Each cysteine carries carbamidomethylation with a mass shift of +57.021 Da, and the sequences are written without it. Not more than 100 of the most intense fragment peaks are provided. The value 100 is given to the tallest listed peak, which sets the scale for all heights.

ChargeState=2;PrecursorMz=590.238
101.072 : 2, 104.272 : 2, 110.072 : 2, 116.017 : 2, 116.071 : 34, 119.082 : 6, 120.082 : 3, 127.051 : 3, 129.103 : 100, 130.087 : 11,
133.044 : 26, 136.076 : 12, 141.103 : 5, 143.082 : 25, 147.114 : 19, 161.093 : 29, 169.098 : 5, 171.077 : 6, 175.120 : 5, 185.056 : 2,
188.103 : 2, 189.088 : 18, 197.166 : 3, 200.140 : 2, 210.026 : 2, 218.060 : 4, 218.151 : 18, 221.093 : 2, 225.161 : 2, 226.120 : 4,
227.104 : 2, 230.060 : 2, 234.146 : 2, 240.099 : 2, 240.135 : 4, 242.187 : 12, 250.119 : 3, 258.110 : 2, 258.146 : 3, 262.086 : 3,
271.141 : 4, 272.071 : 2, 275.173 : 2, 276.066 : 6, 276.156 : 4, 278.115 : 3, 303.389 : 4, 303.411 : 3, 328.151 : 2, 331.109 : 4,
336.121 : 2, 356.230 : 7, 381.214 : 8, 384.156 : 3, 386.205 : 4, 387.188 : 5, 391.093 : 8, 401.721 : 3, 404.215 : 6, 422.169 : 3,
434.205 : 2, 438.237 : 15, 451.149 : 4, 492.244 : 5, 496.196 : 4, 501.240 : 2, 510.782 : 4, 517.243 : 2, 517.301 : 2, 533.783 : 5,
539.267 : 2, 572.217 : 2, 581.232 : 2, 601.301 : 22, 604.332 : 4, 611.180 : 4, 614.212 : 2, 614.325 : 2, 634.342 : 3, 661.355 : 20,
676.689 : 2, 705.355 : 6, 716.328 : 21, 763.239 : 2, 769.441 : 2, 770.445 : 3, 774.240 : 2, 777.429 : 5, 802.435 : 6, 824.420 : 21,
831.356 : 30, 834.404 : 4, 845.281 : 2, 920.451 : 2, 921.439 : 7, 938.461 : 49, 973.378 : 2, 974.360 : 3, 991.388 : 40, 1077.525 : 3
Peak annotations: y1+ +K = 147.114; y2+ +A = 218.151; y3+ +Y = 381.214; y4+ +G = 438.237; y5+ +Y = 601.301; y6+ +D = 716.328; y7+ +D = 831.356; y8+ +C = 991.388; y8++ = 496.196; b2+ +ST = 189.088; y1-H2O+ = 129.103; y1-NH3+ = 130.087; y2-H2O+ = 200.140; y8-H2O+ = 973.378; y8-NH3+ = 974.360; b2-H2O+ = 171.077; b3-H2O+ = 331.109; a2+ = 161.093; prec-H2O++ = 581.232; DYG internal = 336.121; YGY internal = 384.156; CDD internal = 391.093; DDYG internal = 451.149; C(cam) immonium = 133.044; Y immonium = 136.076
Possible sequences:
1. STCDDYGYAK | 0.99
PTMs: only the fixed ones
Formula: C49H70N12O20S
Theoretical neutral mass: 1178.4550 Da
Intensity explained: 51%
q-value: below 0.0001
Species: Drosophila melanogaster
Order not fixed by the main ion series: S1-T2
Looks chimeric with: LKNYGSIQEK, charge 2, m/z 590.33; its peaks: b2+ = 242.187; y2+ = 276.156; b3+ = 356.230; y3+ = 404.215; y4+ = 517.301; y5+ = 604.332; y6+ = 661.355; y7+ = 824.420; y8+ = 938.461

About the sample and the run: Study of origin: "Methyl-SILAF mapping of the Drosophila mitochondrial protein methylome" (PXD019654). Organism of origin: Drosophila melanogaster. Protease used: trypsin. Note that fragmentation was by HCD.